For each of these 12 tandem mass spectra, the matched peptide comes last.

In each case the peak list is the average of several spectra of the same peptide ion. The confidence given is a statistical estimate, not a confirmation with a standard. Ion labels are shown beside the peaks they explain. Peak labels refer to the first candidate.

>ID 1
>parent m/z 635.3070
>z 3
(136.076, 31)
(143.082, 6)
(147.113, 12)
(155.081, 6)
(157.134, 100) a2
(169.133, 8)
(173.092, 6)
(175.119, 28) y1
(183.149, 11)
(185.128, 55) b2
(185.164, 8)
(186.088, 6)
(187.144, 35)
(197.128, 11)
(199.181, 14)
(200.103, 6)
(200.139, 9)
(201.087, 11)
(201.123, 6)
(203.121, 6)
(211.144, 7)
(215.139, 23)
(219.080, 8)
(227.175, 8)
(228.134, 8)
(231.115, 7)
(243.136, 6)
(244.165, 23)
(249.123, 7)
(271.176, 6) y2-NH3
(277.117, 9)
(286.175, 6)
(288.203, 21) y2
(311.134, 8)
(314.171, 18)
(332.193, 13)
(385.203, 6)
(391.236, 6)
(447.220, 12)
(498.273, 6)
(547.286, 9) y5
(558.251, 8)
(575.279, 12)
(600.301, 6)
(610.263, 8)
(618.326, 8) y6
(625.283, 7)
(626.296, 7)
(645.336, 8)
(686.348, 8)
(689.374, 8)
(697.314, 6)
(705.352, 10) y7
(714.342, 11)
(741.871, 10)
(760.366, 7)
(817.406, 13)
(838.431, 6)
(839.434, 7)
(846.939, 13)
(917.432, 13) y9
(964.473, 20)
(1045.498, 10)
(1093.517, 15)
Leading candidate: AIMASDLGLN(+0.98)PN(+0.98)SAGSDIR
Assignment confidence: 90%
Modified residues: deamidation on N10 and deamidation on N12 | Bonds covered: 7 of 18

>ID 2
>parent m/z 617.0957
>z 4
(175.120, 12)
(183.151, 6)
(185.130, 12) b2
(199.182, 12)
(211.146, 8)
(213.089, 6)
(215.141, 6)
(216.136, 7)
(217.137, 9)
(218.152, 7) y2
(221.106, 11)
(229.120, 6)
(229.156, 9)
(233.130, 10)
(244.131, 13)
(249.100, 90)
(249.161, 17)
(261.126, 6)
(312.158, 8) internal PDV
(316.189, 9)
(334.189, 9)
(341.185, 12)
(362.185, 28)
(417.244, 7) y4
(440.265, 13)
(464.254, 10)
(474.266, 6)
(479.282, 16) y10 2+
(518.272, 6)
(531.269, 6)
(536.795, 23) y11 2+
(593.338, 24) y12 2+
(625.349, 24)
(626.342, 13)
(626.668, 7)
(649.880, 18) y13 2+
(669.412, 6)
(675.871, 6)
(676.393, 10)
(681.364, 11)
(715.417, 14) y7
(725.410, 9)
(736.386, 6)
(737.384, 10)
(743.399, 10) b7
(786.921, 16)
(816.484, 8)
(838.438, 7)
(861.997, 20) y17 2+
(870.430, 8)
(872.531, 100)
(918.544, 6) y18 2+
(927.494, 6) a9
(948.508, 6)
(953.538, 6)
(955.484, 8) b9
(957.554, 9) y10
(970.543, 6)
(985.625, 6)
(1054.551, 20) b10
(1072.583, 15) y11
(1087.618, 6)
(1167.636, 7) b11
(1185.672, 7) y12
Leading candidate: AIDDSKIPDVILIDGGKGQLAQAK
Assignment confidence: 99%
Modified residues: none | Bonds covered: 12 of 23

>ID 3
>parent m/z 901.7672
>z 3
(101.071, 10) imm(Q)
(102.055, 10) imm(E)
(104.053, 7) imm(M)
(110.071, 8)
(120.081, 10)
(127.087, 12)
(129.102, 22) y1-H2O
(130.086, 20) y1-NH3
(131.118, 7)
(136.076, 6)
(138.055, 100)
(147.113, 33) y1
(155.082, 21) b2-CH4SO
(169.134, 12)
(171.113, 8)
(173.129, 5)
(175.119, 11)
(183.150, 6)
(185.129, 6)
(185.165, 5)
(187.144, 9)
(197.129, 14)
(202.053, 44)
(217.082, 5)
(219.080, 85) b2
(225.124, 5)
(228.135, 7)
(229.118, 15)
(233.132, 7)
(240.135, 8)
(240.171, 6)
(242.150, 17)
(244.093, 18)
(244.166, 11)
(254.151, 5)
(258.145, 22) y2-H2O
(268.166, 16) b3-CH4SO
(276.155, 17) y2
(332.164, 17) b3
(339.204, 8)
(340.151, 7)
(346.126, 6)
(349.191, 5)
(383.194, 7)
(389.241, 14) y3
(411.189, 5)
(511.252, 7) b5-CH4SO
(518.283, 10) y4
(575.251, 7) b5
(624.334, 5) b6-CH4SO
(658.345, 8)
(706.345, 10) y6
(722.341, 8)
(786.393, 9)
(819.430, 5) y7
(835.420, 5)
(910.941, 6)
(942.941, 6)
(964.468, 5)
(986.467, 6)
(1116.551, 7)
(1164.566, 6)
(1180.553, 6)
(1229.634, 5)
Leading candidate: AM(+15.99)LQDIATLTGGTVISEEIGMELEK with a potassium ion in place of a proton (+37.956 Da); the site is not settled
Assignment confidence: 90%

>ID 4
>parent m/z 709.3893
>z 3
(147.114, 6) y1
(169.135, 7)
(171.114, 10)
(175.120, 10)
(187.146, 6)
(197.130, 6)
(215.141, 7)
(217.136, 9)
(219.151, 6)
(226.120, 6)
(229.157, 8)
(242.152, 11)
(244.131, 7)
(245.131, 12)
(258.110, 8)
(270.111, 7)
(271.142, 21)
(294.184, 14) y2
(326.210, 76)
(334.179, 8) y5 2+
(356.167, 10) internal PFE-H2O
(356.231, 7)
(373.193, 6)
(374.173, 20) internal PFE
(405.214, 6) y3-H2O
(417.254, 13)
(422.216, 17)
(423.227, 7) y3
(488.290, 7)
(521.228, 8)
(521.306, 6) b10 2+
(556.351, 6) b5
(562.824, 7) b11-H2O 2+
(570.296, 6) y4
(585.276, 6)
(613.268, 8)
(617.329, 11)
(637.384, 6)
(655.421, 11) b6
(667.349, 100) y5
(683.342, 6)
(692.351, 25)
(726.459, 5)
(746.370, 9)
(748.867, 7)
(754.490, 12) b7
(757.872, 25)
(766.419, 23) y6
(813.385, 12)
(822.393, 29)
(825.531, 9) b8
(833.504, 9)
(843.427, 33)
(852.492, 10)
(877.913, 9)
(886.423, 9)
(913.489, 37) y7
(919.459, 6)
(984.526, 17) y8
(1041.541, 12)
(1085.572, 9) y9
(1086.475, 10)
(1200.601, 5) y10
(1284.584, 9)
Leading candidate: ADKKLVVATDTAFVPFEFK
Assignment confidence: 99%
Modified residues: none | Bonds covered: 14 of 18

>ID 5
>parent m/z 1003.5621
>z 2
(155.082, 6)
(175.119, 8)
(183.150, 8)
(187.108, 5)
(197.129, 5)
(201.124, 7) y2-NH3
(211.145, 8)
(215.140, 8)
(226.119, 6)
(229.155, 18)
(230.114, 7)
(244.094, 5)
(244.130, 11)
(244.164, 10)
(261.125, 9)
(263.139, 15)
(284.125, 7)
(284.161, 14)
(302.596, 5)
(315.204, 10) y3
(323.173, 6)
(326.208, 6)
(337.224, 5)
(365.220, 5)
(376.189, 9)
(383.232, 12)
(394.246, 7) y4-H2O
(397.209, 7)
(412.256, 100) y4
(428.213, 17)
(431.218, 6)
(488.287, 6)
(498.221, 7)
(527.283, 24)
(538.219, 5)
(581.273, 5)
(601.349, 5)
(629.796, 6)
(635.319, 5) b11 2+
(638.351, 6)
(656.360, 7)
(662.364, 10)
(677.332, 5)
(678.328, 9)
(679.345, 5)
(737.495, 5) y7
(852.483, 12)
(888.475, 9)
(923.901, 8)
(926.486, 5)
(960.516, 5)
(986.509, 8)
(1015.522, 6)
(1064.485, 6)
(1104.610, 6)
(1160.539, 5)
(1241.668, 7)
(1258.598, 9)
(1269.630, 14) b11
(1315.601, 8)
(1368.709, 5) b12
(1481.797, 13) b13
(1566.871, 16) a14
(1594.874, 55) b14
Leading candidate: AEELAEERILDVLIPPAK
Assignment confidence: 90%
Modified residues: none | Bonds covered: 5 of 17

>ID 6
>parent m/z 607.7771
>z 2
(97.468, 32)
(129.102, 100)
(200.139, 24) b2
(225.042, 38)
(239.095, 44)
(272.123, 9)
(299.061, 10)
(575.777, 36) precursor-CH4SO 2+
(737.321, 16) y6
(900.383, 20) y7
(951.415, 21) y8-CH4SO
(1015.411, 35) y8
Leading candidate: AKDYQADM(+15.99)TR
Assignment confidence: 90%
Modified residues: oxidation on M8 | Bonds covered: 3 of 9

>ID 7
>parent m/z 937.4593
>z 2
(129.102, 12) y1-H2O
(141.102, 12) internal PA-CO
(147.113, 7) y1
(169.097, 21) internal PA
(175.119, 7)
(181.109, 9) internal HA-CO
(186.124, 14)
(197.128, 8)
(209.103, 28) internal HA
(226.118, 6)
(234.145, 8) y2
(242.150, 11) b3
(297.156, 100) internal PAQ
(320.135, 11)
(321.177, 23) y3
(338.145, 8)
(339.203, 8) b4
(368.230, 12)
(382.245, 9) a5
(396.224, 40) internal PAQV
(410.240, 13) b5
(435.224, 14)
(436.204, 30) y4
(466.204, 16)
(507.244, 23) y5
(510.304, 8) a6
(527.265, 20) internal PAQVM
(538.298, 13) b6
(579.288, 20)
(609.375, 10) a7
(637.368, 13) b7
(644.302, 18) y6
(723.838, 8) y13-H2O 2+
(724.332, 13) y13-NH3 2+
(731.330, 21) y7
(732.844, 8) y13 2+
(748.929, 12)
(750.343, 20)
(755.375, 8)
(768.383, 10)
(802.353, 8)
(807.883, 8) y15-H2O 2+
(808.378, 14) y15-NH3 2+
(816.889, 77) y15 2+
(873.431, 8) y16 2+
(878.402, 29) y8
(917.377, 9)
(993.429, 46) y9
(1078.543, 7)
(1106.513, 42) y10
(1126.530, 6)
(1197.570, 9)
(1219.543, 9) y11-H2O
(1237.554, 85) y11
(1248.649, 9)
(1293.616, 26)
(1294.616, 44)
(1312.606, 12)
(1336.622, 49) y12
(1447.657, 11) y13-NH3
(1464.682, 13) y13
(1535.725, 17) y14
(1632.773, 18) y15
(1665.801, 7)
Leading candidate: AGLPAQVMIDFSHAN(+0.98)SSK
Assignment confidence: 99%
Modified residues: deamidation on N15 | Bonds covered: 16 of 17

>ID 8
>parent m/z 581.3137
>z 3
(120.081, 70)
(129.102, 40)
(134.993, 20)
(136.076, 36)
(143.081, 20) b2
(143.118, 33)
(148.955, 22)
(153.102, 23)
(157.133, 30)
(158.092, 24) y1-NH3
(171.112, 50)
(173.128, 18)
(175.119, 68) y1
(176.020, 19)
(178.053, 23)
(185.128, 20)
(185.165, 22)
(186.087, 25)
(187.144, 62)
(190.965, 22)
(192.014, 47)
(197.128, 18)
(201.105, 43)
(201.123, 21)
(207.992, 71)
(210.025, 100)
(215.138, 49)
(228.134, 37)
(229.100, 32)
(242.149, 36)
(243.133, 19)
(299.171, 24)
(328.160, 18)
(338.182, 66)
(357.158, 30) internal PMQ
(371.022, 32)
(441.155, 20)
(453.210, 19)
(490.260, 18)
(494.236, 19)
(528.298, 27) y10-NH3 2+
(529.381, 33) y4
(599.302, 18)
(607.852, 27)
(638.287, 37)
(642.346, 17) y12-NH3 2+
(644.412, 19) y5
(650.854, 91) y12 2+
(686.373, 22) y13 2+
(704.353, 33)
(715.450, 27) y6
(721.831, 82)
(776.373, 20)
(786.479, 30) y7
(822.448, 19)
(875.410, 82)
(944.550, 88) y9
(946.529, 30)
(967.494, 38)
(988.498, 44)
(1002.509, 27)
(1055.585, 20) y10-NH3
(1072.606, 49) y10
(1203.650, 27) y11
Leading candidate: AAIN(+0.98)APMQGTAADIIKR
Assignment confidence: 99%
Modified residues: deamidation on N4 | Bonds covered: 11 of 16

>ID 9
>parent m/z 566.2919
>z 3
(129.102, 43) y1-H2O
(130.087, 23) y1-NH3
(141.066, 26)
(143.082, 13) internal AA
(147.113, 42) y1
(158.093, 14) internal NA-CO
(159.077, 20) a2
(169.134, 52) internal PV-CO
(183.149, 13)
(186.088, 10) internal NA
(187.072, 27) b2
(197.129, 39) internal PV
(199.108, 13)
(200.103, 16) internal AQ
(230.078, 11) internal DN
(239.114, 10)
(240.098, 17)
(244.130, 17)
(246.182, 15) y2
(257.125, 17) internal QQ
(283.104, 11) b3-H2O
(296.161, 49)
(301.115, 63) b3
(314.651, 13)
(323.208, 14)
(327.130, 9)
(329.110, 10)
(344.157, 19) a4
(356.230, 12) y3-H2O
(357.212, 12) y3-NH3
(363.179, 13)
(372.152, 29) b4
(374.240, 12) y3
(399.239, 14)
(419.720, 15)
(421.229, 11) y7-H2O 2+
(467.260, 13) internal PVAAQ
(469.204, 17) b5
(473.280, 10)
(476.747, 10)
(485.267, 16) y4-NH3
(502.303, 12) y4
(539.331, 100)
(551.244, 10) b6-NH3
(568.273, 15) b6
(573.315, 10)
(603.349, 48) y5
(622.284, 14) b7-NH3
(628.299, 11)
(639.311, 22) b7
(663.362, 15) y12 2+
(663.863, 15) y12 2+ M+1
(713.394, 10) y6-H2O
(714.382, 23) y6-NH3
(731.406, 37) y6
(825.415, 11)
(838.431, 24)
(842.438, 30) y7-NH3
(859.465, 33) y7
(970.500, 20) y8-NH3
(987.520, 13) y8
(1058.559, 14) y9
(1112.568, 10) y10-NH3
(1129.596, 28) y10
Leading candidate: ADNAPVAAQQQTQQVK
Assignment confidence: 99%
Modified residues: none | Bonds covered: 14 of 15

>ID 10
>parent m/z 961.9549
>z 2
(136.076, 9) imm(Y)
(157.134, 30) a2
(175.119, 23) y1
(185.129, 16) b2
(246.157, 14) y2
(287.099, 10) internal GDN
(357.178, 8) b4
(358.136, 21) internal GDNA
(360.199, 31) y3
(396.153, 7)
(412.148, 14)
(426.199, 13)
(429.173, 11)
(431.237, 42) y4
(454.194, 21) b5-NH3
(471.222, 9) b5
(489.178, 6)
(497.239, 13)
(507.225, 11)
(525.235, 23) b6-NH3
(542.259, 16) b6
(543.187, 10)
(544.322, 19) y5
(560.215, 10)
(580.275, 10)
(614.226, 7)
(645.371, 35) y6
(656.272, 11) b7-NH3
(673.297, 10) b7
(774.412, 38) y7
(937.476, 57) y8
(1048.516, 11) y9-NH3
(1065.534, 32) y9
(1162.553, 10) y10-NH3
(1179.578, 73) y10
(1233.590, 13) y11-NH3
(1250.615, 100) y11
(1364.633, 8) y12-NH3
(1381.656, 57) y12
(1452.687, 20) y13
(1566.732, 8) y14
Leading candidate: AIGDNAMANQYETLANAR
Assignment confidence: 99%
Modified residues: none | Bonds covered: 15 of 17

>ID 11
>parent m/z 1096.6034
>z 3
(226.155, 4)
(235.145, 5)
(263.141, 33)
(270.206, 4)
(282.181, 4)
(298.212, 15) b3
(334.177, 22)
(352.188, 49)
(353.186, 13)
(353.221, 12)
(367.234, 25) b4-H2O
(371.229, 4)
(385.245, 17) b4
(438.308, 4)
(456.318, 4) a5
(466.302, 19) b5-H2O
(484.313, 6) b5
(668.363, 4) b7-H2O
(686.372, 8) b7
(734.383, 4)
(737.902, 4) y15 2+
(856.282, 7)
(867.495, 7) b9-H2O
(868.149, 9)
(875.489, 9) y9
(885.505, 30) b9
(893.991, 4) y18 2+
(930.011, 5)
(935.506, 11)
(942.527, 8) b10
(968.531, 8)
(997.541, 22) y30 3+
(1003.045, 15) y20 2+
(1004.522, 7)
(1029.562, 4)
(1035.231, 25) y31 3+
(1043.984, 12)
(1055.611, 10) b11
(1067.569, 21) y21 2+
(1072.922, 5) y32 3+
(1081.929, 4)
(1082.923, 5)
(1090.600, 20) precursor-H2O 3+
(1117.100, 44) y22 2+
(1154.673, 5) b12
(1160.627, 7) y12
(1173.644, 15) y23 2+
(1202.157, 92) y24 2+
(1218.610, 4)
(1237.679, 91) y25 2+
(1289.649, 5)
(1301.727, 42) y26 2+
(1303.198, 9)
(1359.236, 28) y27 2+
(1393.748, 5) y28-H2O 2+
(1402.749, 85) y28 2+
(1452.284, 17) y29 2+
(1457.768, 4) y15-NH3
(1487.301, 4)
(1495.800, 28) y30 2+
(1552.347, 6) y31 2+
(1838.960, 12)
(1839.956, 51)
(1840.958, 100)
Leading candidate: ALLSVSDKAGIVEFAQALSARGVELLSTGGTAR
Assignment confidence: 99%
Modified residues: none | Bonds covered: 17 of 32

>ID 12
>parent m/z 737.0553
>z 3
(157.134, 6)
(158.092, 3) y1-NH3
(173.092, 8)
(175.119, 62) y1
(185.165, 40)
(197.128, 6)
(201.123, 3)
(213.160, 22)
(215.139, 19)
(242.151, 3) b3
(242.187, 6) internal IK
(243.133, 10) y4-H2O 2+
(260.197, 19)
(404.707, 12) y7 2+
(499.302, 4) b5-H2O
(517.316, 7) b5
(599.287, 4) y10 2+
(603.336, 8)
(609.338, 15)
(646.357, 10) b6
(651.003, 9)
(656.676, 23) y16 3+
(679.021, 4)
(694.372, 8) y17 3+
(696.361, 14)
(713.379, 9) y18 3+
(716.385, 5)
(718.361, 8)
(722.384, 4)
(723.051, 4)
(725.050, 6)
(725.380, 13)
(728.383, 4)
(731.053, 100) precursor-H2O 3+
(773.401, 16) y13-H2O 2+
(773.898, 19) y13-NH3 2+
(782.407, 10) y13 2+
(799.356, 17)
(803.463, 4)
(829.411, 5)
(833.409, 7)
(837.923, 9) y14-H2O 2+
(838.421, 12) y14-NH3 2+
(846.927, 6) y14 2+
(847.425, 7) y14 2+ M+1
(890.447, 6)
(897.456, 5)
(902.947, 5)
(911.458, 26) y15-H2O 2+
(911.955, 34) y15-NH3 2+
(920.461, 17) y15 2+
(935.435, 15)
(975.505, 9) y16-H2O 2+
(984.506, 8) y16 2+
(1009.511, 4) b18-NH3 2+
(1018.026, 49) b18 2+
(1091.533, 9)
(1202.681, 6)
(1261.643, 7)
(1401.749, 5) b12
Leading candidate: AGIKFEPIRPYEFTGRGDR
Assignment confidence: 90%
Modified residues: none | Bonds covered: 9 of 18

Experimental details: The sample was obtained from Escherichia coli. Fragmentation by HCD.